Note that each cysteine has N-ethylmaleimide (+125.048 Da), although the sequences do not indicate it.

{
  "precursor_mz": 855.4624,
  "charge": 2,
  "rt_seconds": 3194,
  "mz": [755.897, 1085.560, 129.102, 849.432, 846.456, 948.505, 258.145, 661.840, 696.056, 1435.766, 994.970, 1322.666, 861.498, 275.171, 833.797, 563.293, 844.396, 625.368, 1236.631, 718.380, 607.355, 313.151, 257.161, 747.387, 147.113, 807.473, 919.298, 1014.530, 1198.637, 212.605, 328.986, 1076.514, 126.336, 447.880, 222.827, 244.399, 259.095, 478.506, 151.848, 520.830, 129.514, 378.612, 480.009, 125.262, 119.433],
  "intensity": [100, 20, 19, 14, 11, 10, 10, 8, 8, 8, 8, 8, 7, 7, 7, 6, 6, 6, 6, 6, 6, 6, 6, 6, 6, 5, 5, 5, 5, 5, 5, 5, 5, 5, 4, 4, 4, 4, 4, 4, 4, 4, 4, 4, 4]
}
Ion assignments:
- 129.10: y1-H2O
- 147.11: y1
- 257.16: y2-H2O
- 258.15: y2-NH3
- 275.17: y2
- 313.15: internal PNT
- 563.29: internal PNTIH
- 607.36: b6-H2O
- 625.37: b6
- 661.84: b13^2
- 718.38: b14^2
- 747.39: y14-NH3^2
- 755.90: y14^2
- 846.46: p-H2O^2
- 849.43: y8
- 861.50: b8
- 948.51: y9
- 1085.56: y10
- 1198.64: y11
- 1322.67: b13
- 1435.77: b14
Interpretation: AKPNTIHVSSSEAIQK
Confidence: 99%
Molecular formula: C73H124N22O25
Calculated monoisotopic mass: 1708.9108 Da
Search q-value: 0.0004
Protein's organism: Drosophila melanogaster
Residues the ladder does not order: A1-K2, P3-T5, S9-A13

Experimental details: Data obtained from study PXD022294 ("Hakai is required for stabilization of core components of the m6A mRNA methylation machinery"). The sample comes from Drosophila melanogaster. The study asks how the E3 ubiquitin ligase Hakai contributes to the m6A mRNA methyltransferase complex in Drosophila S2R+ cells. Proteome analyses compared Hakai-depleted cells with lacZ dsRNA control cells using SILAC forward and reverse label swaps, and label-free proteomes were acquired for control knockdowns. Recorded for this sample: strain: S2R+; material: cells; genotype: control knockdown (lacZ dsRNA). Protease for the digest: trypsin. MS2 spectra: HCD, acquired on Q Exactive Plus.